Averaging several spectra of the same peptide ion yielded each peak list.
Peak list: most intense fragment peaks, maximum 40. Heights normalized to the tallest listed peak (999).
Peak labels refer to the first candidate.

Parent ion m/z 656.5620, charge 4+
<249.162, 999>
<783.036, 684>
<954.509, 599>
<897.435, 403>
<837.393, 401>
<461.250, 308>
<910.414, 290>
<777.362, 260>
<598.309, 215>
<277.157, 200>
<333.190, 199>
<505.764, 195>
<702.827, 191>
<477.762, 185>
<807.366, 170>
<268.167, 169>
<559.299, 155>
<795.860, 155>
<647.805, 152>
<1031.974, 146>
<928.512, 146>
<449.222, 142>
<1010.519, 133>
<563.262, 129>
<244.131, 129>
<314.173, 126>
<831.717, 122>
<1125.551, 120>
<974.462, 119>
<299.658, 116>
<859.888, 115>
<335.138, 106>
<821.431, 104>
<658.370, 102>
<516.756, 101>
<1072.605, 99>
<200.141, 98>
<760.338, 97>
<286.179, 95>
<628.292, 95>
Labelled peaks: {"249.162": "a2", "783.036": "y21+++", "897.435": "y8", "837.393": "y22+++", "461.250": "y4", "910.414": "y16++", "598.309": "y5", "277.157": "b2", "333.190": "y3", "505.764": "y9++", "807.366": "b14++", "795.860": "y14++", "647.805": "b12-H2O++", "1031.974": "y18++", "449.222": "y8++", "1010.519": "y9", "244.131": "int. DK", "1125.551": "y10", "974.462": "y17++", "299.658": "y5++", "859.888": "y15++", "335.138": "int. YGN", "760.338": "y13++", "628.292": "y22++++"}
Proposed sequence: LYGNLDKTQADAWDINQGHQSAR with a sodium ion in place of a proton (+21.982 Da); the site is not settled
ID confidence: confident
Source protein: Ferrienterobactin receptor (fepA, P05825)
Organism: Escherichia coli

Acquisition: The sample analysed here came from Escherichia coli. MS/MS fragmentation: HCD.